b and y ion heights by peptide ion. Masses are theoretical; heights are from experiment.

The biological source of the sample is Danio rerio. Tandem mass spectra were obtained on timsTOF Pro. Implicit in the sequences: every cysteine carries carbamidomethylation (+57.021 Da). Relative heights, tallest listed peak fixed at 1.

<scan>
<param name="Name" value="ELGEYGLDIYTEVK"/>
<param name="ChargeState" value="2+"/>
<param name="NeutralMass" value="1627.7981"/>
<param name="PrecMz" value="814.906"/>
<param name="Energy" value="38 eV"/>
<mz>243.134 246.181 300.155 375.224 429.198 476.271 592.261 639.335 649.283 752.419 762.367 867.446 980.530 1037.551 1200.615</mz>
<intensity>0.68 0.76 0.95 0.86 0.84 1.00 0.33 0.62 0.83 0.33 0.57 0.19 0.65 0.33 0.29</intensity>
<ion>"b2" "y2" "b3" "y3" "b4" "y4" "b5" "y5" "b6" "y6" "b7" "y7" "y8" "y9" "y10"</ion>
</scan>

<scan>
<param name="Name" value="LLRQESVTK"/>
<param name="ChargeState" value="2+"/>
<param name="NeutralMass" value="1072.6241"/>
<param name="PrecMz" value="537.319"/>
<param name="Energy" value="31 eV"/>
<mz>227.175 383.277 434.261 563.304 640.378 727.410 826.478 927.526 960.547</mz>
<intensity>0.76 0.20 0.67 0.27 0.51 0.69 1.00 0.67 0.76</intensity>
<ion>"b2" "b3" "y4" "y5" "b5" "b6" "b7" "b8" "y8"</ion>
</scan>

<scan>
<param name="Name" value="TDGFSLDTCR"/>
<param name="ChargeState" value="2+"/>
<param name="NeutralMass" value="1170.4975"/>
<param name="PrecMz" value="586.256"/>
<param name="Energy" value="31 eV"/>
<mz>217.082 274.103 335.150 421.172 436.197 508.204 551.224 621.288 664.308 736.315 751.340 898.409 955.430 1070.457</mz>
<intensity>0.18 0.48 0.30 0.05 0.46 0.06 0.63 0.14 0.29 0.04 1.00 0.31 0.76 0.19</intensity>
<ion>"b2" "b3" "y2" "b4" "y3" "b5" "y4" "b6" "y5" "b7" "y6" "y7" "y8" "y9"</ion>
</scan>

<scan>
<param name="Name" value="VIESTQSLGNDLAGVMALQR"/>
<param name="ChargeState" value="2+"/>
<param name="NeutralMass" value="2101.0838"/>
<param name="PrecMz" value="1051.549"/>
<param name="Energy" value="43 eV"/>
<mz>213.160 303.178 342.202 416.262 429.234 487.299 530.282 618.339 658.341 717.408 745.373 774.429 845.466 858.457 915.478 958.550 1187.620 1244.642 1357.726 1444.758</mz>
<intensity>0.23 0.44 0.71 1.00 0.37 0.68 0.29 0.79 0.18 0.39 0.18 0.20 0.44 0.22 0.10 0.41 0.74 0.29 0.10 0.08</intensity>
<ion>"b2" "y2" "b3" "y3" "b4" "y4" "b5" "y5" "b6" "y6" "b7" "y7" "y8" "b8" "b9" "y9" "y11" "y12" "y13" "y14"</ion>
</scan>

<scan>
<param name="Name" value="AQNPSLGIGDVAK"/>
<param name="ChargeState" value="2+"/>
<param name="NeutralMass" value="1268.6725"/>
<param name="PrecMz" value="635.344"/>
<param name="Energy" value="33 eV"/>
<mz>200.103 218.150 314.146 317.218 411.199 432.245 489.267 498.231 602.351 611.315 659.372 772.456 781.420 838.442 859.488 956.541 1070.584</mz>
<intensity>0.13 0.14 0.72 0.36 0.27 0.46 0.41 0.50 0.50 0.12 1.00 0.26 0.23 0.31 0.31 0.45 0.51</intensity>
<ion>"b2" "y2" "b3" "y3" "b4" "y4" "y5" "b5" "y6" "b6" "y7" "y8" "b8" "b9" "y9" "y10" "y11"</ion>
</scan>

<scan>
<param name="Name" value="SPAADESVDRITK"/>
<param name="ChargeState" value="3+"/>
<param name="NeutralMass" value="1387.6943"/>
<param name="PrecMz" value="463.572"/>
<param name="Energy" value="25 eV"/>
<mz>248.160 256.129 259.176 316.690 327.166 361.245 366.224 409.740 442.193 474.261 514.736 517.346 531.775 567.293 571.236 571.278 602.812 621.802 632.373 651.338 658.268 731.441 757.336 818.473 872.363 947.516 1028.464 1062.543 1133.580 1204.617</mz>
<intensity>0.03 0.25 0.16 0.19 0.26 0.16 0.30 0.35 0.13 0.47 0.15 0.50 0.83 0.70 0.22 0.03 1.00 0.06 0.86 0.38 0.16 0.40 0.03 0.43 0.04 0.19 0.07 0.14 0.09 0.18</intensity>
<ion>"y2" "b3" "y4++" "y5++" "b4" "y3" "y6++" "y7++" "b5" "y8++" "b10++" "y4" "y9++" "y10++" "b6" "b11++" "y11++" "b12++" "y5" "y12++" "b7" "y6" "b8" "y7" "b9" "y8" "b10" "y9" "y10" "y11"</ion>
</scan>

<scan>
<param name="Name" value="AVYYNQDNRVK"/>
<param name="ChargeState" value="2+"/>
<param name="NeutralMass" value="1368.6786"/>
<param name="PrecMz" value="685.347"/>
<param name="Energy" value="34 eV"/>
<mz>246.181 334.176 402.282 497.239 516.325 611.282 631.352 739.341 759.411 873.454 1036.517 1199.580</mz>
<intensity>0.69 0.82 0.13 0.25 0.55 0.30 0.24 0.52 0.64 1.00 0.22 0.49</intensity>
<ion>"y2" "b3" "y3" "b4" "y4" "b5" "y5" "b6" "y6" "y7" "y8" "y9"</ion>
</scan>